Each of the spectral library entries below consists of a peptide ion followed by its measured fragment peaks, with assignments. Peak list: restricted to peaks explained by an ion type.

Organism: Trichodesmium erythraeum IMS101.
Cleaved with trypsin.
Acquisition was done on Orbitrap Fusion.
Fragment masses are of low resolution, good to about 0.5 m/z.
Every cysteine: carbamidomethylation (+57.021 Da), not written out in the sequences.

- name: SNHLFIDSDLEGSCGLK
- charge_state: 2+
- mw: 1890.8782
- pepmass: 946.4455
m/z (Th)	rel_int	assignment
147.07	10	y1
243.15	6	y2-NH3
260.19	6	y2
317.23	8	y3
321.13	44	b3-H2O
339.09	100	b3
424.25	13	a4
435.23	10	b4-NH3
452.18	32	b4
453.20	13	b4 13C
477.22	15	y4
564.23	10	y5
571.28	9	a5
582.28	7	b5-NH3
599.26	24	b5
600.29	6	b5 13C
621.33	45	y6
732.30	7	y7-H2O
750.33	13	y7
799.44	29	a7
827.26	7	b7
863.39	14	y8
864.29	7	y8 13C
1029.36	6	b9
1065.47	27	y10
1066.49	10	y10 13C
1180.47	25	y11
1181.47	13	y11 13C
1293.54	26	y12
1294.60	10	y12 13C
1440.64	40	y13
1441.67	23	y13 13C
1553.66	7	y14
1554.70	7	y14 13C
Assignment confidence: 0.99